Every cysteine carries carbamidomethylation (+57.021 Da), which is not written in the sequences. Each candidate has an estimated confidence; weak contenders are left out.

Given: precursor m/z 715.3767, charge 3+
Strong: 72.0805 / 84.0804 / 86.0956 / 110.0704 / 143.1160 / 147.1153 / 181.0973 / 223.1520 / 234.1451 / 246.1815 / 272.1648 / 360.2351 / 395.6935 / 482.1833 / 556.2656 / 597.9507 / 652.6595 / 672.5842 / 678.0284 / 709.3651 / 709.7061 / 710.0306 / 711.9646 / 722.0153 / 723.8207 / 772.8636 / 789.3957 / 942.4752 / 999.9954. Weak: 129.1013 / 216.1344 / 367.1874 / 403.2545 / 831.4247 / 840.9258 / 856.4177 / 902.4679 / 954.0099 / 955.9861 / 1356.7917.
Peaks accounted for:
ion	m/z
immonium L/I	86.10
precursor-NH3^3	709.71
immonium K-NH3	84.08
immonium V	72.08
b10-H2O^2	556.27
y7	789.40
y1	147.12
y2	234.15
immonium H	110.07
y13^2	709.37
y2-H2O	216.13
b15^2	840.93
y8	902.47
b7	856.42
b17^2	955.99
y1-H2O	129.10
Likeliest peptide: NLRDIDEVSSLLHTSVMSK
How sure: strong
Formula: C90H154N26O32S; Precursor mass error: +6.5 ppm; Intensity explained: 51%; Backbone bonds with an ion: 7 of 18; Protein: T-complex protein 1 subunit theta (CCT8, A0A9L0T8Z9)

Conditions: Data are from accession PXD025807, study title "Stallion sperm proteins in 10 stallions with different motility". The sample analysed here came from Equus caballus. Sample conditions: material: spermatozoa; method: reversed-phase UHPLC, positive ESI, Q-TOF, auto MS/MS, label-free. Digest: trypsin. Fragmentation mode: CID.